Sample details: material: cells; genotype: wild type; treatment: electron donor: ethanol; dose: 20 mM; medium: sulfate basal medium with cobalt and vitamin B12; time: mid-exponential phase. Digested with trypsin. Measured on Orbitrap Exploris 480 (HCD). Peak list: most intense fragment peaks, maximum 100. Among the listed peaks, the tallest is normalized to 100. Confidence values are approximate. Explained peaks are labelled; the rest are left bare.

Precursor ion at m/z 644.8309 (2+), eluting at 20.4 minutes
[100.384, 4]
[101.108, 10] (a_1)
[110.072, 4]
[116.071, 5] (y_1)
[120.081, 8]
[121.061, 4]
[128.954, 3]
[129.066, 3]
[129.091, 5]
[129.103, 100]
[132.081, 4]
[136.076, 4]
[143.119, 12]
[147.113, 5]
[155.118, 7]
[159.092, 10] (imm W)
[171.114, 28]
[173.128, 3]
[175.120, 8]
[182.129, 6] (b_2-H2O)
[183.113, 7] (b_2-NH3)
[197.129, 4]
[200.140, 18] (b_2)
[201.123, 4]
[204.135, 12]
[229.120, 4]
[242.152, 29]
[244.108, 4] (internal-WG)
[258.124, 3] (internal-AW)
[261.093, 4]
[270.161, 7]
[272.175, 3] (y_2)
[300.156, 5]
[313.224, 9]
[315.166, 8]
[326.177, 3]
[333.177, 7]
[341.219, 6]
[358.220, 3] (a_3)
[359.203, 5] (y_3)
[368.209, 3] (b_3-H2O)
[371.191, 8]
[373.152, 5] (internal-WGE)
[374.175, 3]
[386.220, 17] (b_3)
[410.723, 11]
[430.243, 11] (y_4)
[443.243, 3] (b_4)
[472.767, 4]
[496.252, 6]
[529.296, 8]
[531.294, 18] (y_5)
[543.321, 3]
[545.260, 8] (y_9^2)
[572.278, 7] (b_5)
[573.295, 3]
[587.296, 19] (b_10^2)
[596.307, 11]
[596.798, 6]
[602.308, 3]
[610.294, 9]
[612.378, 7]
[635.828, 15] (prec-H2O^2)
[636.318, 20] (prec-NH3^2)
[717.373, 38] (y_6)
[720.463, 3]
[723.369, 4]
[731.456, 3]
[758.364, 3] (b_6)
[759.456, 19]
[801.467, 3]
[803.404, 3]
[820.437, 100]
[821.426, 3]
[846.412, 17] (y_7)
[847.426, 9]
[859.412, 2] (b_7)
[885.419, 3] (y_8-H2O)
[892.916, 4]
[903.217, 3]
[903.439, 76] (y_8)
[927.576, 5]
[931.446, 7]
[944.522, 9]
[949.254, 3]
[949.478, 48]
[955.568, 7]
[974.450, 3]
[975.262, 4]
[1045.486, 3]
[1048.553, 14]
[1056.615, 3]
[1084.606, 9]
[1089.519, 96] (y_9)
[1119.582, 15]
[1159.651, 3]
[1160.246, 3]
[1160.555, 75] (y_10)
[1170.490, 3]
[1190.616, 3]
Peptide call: KAWGEWTASRP 99%
PTMs: none
Chemical formula: C59H85N17O16
Calculated monoisotopic mass: 1287.6360 Da
Error: +8.7 ppm
Intensity explained: 43%
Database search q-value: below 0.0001
Source protein: Methylenetetrahydrofolate--tRNA-(uracil-5-)-methyltransferase TrmFO (trmFO, A0A4P6HJ63)
Order not fixed by the main ion series: none
Probable second peptide in the scan: VAAVEPLNGYTR, charge 2, m/z 645.35; its peaks: b_2 171.114, y_1 175.120, b_3 242.152, b_4 341.219, y_4 496.252, y_5 610.294, y_7 820.437, y_8 949.478, y_9 1048.553, y_10 1119.582, y_11 1190.616